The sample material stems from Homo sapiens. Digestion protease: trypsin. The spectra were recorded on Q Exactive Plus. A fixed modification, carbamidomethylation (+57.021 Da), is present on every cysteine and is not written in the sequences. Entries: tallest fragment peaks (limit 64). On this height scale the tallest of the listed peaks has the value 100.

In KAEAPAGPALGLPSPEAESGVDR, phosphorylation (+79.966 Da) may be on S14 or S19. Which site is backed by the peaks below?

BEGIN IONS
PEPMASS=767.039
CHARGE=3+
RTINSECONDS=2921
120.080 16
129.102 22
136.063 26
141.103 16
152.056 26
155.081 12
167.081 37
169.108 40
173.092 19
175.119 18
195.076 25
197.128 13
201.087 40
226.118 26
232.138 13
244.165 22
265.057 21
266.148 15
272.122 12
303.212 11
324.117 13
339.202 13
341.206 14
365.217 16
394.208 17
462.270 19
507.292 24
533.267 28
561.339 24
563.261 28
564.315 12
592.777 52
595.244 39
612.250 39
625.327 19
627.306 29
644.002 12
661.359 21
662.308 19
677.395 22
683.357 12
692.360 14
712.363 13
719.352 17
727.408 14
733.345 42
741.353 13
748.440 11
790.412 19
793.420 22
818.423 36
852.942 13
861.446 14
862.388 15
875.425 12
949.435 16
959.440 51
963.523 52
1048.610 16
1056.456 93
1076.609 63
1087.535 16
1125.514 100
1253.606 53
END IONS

Answer: S14 (KAEAPAGPALGLPS[Phospho]PEAESGVDR). What is seen for y5+ at 533.267, y7+ at 733.345 and y9+ at 959.440 fits S14 and does not fit S19.

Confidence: near certain
Fragment matches: y11-H3PO4+ 1125.51; b12+ 1076.61; b11+ 963.52; y9+ 959.44; y7+ 733.35; y11++ 612.25; y5+ 533.27; y11-H3PO4++ 563.26; int PAG 226.12; int PAGPAL 507.29; b9+ 793.42; y6+ 662.31; b7+ 625.33; y1+ 175.12; b15++ 719.35; int PAGPA 394.21; a12+ 1048.61; y8+ 862.39; int GPAL 339.20; int AEA 272.12